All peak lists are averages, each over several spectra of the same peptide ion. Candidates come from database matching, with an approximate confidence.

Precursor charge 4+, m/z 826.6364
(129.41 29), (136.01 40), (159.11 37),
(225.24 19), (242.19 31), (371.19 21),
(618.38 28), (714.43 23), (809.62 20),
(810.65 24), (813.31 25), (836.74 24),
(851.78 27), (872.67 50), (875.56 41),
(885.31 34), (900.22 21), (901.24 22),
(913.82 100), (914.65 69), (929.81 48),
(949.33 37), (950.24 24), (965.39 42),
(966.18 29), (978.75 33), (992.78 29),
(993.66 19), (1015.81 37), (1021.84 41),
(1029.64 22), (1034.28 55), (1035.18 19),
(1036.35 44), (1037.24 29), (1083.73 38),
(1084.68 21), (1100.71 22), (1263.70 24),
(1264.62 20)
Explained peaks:
mz,ion
714.43,y6
1029.64,y9
1263.70,y11
809.62,y14^2
965.39,y17^2
1034.28,y18^2
1083.73,y19^2
813.31,y22^3
851.78,y23^3
875.56,y24^3
929.81,y25^3
978.75,y26^3
1021.84,y27^3
242.19,b2
371.19,b3
872.67,b16^2
225.24,b2-NH3
136.01,immonium Y
1264.62,y11 iso1
Proposed sequence: IQEFYADTAVVHLQAGHC(+57.02)PHDEAPEQANR
Assignment confidence: 99%
Alternative assignments: -
Formula: C142H211N43O47S; Calculated monoisotopic mass: 3302.5163 Da; Share of listed intensity explained: 47%; Bonds covered: 14 of 28

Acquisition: Source organism: Zea mays. Fragmentation by HCD. Expect fragment mass errors of up to 0.5 m/z.